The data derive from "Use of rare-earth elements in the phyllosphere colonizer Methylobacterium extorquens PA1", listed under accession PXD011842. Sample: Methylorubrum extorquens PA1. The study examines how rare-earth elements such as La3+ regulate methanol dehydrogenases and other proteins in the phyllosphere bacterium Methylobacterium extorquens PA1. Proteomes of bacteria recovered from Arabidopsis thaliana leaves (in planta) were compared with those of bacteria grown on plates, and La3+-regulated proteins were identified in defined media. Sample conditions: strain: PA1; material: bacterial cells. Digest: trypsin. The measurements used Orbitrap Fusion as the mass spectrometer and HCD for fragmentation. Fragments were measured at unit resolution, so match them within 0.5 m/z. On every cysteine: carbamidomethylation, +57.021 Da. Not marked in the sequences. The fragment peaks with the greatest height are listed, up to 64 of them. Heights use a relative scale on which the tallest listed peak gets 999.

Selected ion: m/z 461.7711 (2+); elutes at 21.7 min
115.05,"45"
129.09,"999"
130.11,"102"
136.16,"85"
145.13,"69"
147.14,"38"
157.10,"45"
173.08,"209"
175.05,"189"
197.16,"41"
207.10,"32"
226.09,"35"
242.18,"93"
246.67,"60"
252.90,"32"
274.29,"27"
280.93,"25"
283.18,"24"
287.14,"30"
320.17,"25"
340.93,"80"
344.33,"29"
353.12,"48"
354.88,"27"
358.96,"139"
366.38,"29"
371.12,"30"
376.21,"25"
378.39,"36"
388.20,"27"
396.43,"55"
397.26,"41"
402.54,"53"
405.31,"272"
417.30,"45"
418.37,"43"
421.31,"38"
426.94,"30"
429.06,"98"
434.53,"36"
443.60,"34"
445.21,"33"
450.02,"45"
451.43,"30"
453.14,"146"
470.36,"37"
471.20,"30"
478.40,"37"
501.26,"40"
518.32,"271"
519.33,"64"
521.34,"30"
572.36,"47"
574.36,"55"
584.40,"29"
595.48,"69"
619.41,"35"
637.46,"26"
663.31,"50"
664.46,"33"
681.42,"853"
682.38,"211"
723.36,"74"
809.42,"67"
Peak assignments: y1 +R (175.05), y3 +IE (417.30), y4 +T (518.32), y5 +Y (681.42), y6 +K (809.42), b2 +LK (242.18), b3 +Y (405.31), b5 +TI (619.41), y1-H2O (157.10), y2-NH3 (287.14), y4-NH3 (501.26), y5-H2O (663.31), b3-NH3 (388.20), imm Y (136.16), y4 isotope (519.33), y5 isotope (682.38)
Suggested sequence: LKYTIER
ID confidence: 99%
Elemental formula: C42H71N11O12
Monoisotopic mass: 921.5284 Da
Cleavages seen: 6 of 6
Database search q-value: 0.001
Measured neutral mass: 921.528 Da
Order not shown by the fragments: none